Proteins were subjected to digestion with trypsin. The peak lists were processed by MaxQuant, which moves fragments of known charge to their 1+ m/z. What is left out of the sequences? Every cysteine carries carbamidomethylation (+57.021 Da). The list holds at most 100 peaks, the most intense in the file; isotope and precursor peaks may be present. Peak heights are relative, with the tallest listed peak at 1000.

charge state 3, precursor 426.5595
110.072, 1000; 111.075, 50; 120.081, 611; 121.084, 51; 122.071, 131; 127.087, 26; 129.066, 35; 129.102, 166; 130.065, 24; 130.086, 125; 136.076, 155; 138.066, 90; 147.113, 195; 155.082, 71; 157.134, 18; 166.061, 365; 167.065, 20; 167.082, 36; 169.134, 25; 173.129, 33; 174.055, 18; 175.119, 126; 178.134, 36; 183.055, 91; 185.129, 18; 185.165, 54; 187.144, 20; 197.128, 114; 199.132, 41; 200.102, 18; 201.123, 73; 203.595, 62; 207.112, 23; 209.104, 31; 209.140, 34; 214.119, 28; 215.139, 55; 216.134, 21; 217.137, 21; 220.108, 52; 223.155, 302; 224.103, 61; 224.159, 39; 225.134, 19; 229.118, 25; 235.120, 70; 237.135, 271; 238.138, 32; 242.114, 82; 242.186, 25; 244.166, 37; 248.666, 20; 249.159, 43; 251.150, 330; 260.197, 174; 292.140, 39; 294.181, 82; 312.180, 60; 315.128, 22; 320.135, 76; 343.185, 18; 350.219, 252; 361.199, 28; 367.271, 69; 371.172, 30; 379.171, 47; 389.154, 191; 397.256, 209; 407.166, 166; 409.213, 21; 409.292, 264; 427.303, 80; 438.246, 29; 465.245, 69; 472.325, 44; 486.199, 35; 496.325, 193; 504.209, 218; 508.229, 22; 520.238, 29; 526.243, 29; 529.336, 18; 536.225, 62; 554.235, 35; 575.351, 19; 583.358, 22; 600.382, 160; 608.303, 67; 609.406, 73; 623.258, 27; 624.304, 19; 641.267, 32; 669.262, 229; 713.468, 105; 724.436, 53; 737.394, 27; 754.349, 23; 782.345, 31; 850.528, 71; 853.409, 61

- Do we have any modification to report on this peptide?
  Yes. Modification list: formylation on the N-terminus.

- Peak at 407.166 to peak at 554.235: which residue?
  Subtraction gives 147.069, which matches the residue mass of phenylalanine (F) (147.068).

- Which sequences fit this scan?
  [+27.9949]-HPGSFDIVHIK 85%; else none of these 15%

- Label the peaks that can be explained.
  110.072 = imm. H | 111.075 = imm. H isotope | 120.081 = imm. F | 121.084 = imm. F isotope | 127.087 = int PG-CO | 129.102 = y1-H2O | 130.086 = y1-NH3 | 138.066 = a1 | 147.113 = y1 | 155.082 = int PG | 166.061 = b1 | 167.065 = b1 isotope | 199.132 = y3++ | 201.123 = int DI-CO | 209.140 = int VH-CO | 223.155 = int HI-CO | 224.103 = int PGS-H2O | 224.159 = int HI-CO isotope | 229.118 = int DI | 235.120 = a2 | 237.135 = int VH | 238.138 = int VH isotope | 242.114 = int PGS | 242.186 = y2-H2O | 248.666 = y4++ | 251.150 = int HI | 260.197 = y2 | 292.140 = a3 | 320.135 = b3 | 350.219 = int IVH | 379.171 = a4 | 389.154 = b4-H2O | 397.256 = y3 | 407.166 = b4 | 465.245 = int DIVH | 496.325 = y4 | 504.209 = int PGSFD | 526.243 = a5 | 536.225 = b5-H2O | 554.235 = b5 | 609.406 = y5 | 641.267 = a6 | 669.262 = b6 | 724.436 = y6 | 754.349 = a7 | 782.345 = b7

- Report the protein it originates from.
  Small ribosomal subunit protein eS4 (RpS4, Q95V34, Spodoptera frugiperda), residues 201 to 211 (other genes whose proteins hold it: 2).

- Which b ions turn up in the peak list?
  b1, b3, b4, b5, b6 and b7.

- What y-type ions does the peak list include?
  y1, y2, y3, y4, y5 and y6.

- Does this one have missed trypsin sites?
  None present.